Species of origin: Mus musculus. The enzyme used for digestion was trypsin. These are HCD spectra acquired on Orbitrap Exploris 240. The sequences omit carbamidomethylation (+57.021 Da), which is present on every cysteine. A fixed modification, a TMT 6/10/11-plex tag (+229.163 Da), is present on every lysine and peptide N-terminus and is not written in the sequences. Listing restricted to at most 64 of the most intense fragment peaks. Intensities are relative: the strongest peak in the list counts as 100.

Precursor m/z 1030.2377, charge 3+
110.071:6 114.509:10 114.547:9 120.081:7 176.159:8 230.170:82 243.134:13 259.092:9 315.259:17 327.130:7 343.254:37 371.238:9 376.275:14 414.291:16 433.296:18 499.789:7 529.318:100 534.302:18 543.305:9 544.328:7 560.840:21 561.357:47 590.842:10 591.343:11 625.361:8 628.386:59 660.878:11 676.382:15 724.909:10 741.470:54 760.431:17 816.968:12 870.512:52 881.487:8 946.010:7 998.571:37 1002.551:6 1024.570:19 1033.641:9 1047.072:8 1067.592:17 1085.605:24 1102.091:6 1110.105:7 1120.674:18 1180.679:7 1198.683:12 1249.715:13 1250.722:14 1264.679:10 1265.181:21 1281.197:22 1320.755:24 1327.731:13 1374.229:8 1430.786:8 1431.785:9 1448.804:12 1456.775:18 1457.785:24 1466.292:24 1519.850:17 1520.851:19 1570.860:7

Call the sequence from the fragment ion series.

The precursor ion (m/z 1030.2377, charge 3+) has a neutral mass of 3087.691 Da.

y ions in order from the C-terminus, measured from water plus a proton (19.018):
y1 376.275: +357.257 = K(+229.16)
y2 433.296: +57.021 = G
y3 561.357: +128.061 = Q
y4 676.382: +115.025 = D
y5 1033.641: +357.259 = K(+229.16)
y6 1120.674: +87.033 = S
y7 1249.715: +129.041 = E
y8 1320.755: +71.040 = A
y9 1448.804: +128.049 = Q
y10 1519.850: +71.046 = A
Beyond the last y ion, up to the whole peptide (MH+): 1568.85 = a gap that this step does not resolve

b series from the N-terminal end, starting value H+ (1.007):
b1 343.254: +342.247 = L/I with the terminal +229.16
b2 414.291: +71.037 = A
b3 529.318: +115.027 = D
b4 628.386: +99.068 = V
b5 741.470: +113.084 = L/I
b6 870.512: +129.042 = E
b7 998.571: +128.059 = Q
b8 1085.605: +87.034 = S
b9 1198.683: +113.078 = L/I
b10 1327.731: +129.048 = E
b11 1456.775: +129.044 = E

Between the cleavages of b 1456.775 and y 1519.850, by the precursor mass: 113.08 = L/I

Assigned peptide LADVLEQSLEELAQAESKDQGK, theoretical mass 3087.691 Da. Note that the steps do not separate L from I.

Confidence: 99%
Annotated peaks: b3+ 529.32 | cleaved tag 230.17 | b4+ 628.39 | b5+ 741.47 | b6+ 870.51 | y3+ 561.36 | b7+ 998.57 | b1+ 343.25 | y8+ 1320.76 | b11+ isotope 1457.79 | b8+ 1085.61 | b19++ isotope 1265.18 | y6++ 560.84 | p-NH3+++ 1024.57 | y10+ isotope 1520.85 | y6+ 1120.67 | b11+ 1456.78 | y2+ 433.30 | b8-H2O+ 1067.59 | a1+ 315.26 | y10+ 1519.85 | y10++ 760.43 | b2+ 414.29 | y4+ 676.38 | y7+ isotope 1250.72 | y1+ 376.28 | b10+ 1327.73 | y7+ 1249.72 | internal LE 243.13 | y9+ 1448.80 | b9+ 1198.68 | y11++ 816.97 | y8++ 660.88 | b19++ 1264.68 | y9++ 724.91 | y5+ 1033.64 | y9-NH3+ 1431.79 | internal EE 259.09 | y12++ 881.49 | y7++ 625.36 | y3-NH3+ 544.33 | b9-H2O+ 1180.68 | y16++ 1110.11 | y13++ 946.01 | y14++ 1002.55